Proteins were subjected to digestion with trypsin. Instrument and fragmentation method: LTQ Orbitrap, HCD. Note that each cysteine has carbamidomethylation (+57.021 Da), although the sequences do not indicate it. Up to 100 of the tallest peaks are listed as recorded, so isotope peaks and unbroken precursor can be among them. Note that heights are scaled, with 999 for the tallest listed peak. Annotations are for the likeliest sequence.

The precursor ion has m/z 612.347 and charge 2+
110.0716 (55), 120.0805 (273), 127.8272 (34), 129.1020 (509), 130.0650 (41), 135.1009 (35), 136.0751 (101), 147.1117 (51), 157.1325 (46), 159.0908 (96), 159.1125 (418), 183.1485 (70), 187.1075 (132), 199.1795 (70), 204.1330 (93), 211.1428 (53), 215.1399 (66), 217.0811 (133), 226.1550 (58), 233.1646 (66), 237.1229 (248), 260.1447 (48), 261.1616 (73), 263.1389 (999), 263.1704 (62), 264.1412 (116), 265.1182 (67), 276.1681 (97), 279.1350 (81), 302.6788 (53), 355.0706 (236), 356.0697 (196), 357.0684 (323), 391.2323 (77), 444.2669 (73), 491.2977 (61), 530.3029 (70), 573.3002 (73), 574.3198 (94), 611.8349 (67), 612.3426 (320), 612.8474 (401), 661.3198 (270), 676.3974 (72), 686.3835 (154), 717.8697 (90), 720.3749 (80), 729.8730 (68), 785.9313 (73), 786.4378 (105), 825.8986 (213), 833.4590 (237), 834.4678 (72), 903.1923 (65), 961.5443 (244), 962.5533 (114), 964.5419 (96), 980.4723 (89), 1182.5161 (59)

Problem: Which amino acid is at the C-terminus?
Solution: F, phenylalanine.

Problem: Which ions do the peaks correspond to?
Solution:
263.1389: y2+
391.2323: y3+
964.5419: y8+
260.1447: b2+
444.2669: b4+
573.3002: b5+
686.3835: b6+
833.4590: b7+
961.5443: b8+
612.3426: p++
120.0805: imm(F)
264.1412: y2+ isotope
612.8474: p++ isotope
834.4678: b7+ isotope
962.5533: b8+ isotope

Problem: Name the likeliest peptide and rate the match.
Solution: KMALELFKPF
How sure: firm, 99%